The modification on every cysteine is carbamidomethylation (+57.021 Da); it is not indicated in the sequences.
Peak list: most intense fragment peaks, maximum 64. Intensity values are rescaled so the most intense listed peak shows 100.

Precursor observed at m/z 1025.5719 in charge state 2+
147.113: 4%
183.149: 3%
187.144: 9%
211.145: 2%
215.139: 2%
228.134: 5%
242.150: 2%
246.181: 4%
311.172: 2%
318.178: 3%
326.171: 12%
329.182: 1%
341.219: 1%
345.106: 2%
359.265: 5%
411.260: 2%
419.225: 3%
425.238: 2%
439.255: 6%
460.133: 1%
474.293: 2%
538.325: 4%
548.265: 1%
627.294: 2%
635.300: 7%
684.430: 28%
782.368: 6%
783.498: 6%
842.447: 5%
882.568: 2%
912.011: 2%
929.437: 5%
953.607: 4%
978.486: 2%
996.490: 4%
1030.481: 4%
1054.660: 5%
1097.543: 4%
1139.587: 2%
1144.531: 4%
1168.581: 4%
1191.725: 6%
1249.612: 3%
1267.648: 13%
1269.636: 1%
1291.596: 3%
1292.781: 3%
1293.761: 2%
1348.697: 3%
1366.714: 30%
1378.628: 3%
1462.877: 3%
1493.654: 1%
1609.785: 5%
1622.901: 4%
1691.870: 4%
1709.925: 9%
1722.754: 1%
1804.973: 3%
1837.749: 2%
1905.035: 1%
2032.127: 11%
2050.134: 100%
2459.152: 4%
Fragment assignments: 147.113 [y1]; 246.181 [y2]; 359.265 [y3]; 474.293 [y4]; 684.430 [y6]; 783.498 [y7]; 882.568 [y8]; 953.607 [y9]; 1054.660 [y10]; 1462.877 [y14]; 1622.901 [y15]; 1709.925 [y16]; 912.011 [y17(2+)]; 228.134 [b3]; 341.219 [b4]; 996.490 [b10]; 1097.543 [b11]; 1168.581 [b12]; 1267.648 [b13]; 1366.714 [b14]; 1691.870 [b17]; 1804.973 [b18]; 627.294 [b7-H2O]; 978.486 [b10-H2O]; 1348.697 [b14-H2O]; 2050.134 [precursor]; 183.149 [PL-CO internal]; 187.144 [LT-CO internal]; 211.145 [PL internal]; 215.139 [LT internal]; 326.171 [PLD internal]; 425.238 [VPLD internal]; 439.255 [PLDL internal]; 538.325 [PLDLV internal]
First choice: GGILSCGLTHTAVVPLDLVK
Estimated confidence: 99%
Other possibilities: n/a
Modified residues: only the fixed ones | Formula: C91H156N24O27S | Monoisotopic mass: 2049.1292 Da | Mass error: -0.0 ppm | Cleavages seen: 13 of 19 | Precursor neutral mass: 2049.129 Da | Cleavage: one end was not made by the enzyme | Order not fixed by the main ion series: G1-I3, G7-H10, P15-L16

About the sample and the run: The sample comes from Nematostella vectensis. enzyme=trypsin. The spectra were recorded on Q Exactive. Multiply charged fragments may be listed at their singly charged m/z, since the data were charge-deconvoluted.